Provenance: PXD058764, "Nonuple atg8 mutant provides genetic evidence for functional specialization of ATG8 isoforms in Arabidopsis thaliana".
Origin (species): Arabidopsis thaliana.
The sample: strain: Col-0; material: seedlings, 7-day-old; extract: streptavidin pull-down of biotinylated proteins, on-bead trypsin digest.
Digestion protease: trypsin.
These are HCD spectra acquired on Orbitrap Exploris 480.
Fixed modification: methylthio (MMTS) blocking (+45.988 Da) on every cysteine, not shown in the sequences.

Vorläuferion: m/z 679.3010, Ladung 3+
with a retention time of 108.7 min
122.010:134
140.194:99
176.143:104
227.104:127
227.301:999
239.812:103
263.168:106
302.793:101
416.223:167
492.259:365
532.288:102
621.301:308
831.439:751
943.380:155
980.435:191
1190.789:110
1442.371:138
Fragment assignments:
* 227.10 = internal PE
* 416.22 = y7++
* 492.26 = y4
* 621.30 = y5
* 831.44 = y7
* 943.38 = b8
* 980.44 = y8
Call: GTEDPEWQLCPIEGPYR
Confidence in the match: 0.90
Molecular formula: C89H130N22O29S2; Calculated monoisotopic mass: 2034.8815 Da; Error: -0.2 ppm; Intensity explained: 51%; Bond coverage: 5 of 16; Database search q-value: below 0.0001; Residues whose order the peaks leave open: G1-Q8, P11-I12, G14-R17